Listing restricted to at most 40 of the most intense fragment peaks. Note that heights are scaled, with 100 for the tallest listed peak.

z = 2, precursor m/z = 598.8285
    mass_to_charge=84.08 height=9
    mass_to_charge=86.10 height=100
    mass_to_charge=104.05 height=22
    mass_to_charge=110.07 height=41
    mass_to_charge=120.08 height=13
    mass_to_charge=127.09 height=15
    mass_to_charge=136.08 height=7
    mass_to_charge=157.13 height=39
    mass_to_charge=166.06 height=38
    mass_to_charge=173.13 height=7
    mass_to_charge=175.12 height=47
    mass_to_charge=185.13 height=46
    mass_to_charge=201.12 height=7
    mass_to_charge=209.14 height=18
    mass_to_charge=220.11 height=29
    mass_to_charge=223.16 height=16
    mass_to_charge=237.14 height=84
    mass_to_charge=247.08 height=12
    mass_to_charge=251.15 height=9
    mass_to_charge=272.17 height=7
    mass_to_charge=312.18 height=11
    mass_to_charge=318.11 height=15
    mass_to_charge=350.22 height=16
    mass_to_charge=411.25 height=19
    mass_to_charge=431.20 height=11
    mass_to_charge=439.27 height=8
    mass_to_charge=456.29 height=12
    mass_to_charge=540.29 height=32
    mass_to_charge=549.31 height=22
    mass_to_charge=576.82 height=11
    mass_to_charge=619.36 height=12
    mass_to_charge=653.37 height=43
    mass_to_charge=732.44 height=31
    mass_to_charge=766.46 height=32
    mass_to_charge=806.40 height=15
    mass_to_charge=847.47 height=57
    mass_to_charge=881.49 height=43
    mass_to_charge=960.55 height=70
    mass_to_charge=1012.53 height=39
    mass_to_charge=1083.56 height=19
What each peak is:
* 175.12 = y1 +R
* 312.18 = y2 +H
* 411.25 = y3 +V
* 540.29 = y4 +E
* 653.37 = y5 +L
* 766.46 = y6 +L
* 881.49 = y7 +D
* 1012.53 = y8 +M
* 1083.56 = y9 +A
* 185.13 = b2 +IA
* 431.20 = b4 +MD
* 157.13 = a2
* 247.08 = int. MD
* 318.11 = int. AMD
* 86.10 = immonium L/I
* 104.05 = immonium M
* 110.07 = immonium H
Top hit: IAMDLLEVHR
Probability correct: 99%
Elemental formula: C52H89N15O15S
Cleavages seen: 9 of 9
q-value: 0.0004
Neutral mass: 1195.642 Da
Residues whose order the peaks leave open: none
Apparently also in the isolation window: VHIDLYPIAR, 2+, precursor 598.85. Ions: b2 237.14, b3 350.22, y4 456.29, y5 619.36, y6 732.44, y7 847.47, y8 960.55

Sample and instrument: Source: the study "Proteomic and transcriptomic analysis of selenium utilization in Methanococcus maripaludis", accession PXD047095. Organism(s): Methanococcus maripaludis. Sample details: strain: JJ (DSM 2067); genome: CP026606; material: cells; medium: McSe medium. Protein cleavage by trypsin. Acquisition: HCD on Q Exactive.